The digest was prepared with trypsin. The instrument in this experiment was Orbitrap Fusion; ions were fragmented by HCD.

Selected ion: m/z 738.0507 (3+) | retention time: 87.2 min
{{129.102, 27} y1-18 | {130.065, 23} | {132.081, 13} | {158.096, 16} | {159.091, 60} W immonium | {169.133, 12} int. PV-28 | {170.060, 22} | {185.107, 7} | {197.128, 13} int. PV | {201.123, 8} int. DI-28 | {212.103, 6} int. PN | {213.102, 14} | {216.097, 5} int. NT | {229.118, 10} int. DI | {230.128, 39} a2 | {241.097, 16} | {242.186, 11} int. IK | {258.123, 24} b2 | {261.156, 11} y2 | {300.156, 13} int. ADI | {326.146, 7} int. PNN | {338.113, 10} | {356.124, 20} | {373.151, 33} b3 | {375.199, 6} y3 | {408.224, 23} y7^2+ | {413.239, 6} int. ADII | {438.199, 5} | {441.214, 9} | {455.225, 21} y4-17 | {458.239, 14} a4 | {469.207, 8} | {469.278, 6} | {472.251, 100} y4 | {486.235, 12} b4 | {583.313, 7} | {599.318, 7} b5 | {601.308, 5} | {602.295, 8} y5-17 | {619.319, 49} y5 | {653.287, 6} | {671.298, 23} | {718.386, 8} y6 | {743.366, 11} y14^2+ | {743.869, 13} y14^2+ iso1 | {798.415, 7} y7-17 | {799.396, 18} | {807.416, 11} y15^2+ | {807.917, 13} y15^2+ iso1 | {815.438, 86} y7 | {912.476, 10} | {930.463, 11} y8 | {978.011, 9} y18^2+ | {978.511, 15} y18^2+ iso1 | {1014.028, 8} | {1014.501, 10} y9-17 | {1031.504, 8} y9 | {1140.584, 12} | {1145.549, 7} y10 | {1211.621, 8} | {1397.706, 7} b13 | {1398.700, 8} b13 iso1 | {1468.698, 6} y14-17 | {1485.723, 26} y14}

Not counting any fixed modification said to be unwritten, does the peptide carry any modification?
Nope.

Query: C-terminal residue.
It is lysine (K).

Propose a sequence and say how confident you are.
WADIIKPGSVNTDPVFPNNK
Match confidence: 0.99
Alternative assignments: none

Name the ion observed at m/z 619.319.
At m/z 619.319: y5, corresponding to the last 5 residues (FPNNK), charge 1+.

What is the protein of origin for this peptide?
Photosystem I chlorophyll a/b-binding protein 2, chloroplastic (LHCA2, Q9SYW8), residues 156 to 175; number of other genes with the same peptide: 1.

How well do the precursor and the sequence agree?
Using the theoretical m/z of 738.0514, one obtains an error of -1.0 ppm.